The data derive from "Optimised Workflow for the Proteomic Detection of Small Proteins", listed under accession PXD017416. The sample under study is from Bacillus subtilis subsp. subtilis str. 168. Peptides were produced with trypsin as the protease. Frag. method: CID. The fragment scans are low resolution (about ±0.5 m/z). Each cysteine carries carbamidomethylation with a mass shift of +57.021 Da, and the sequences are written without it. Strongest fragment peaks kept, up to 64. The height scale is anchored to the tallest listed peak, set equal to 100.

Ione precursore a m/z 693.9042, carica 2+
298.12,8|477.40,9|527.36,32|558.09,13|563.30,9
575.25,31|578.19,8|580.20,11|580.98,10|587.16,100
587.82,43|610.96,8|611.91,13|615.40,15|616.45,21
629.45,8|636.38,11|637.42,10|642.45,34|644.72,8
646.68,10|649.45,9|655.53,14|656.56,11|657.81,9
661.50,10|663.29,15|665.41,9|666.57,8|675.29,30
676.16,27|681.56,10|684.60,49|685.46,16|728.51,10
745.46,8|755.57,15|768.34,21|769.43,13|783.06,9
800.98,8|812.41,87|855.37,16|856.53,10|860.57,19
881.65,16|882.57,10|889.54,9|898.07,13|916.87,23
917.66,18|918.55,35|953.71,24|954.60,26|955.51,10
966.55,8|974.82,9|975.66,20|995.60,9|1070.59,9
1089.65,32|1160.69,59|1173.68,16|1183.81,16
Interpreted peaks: [(527.36, "y5"), (642.45, "y6 +D"), (755.57, "y7 +L"), (812.41, "y8 +G"), (975.66, "y9 +Y"), (1089.65, "y10 +N"), (1160.69, "y11 +A"), (298.12, "b3 +IIA"), (575.25, "b5 +NY"), (745.46, "b7 +GL"), (860.57, "b8 +D"), (1070.59, "b10 +PL"), (1183.81, "b11 +L"), (615.40, "b6-NH3"), (728.51, "b7-NH3"), (684.60, "p-H2O^2+")]
Top candidate: IIANYGLDPLLGK - almost certain, 99%
PTMs: none
Elemental formula: C65H107N15O18
Taxon: Bacillus subtilis
Neutral mass: 1385.794 Da
Stretches of unproven order: P9-L10, G12-K13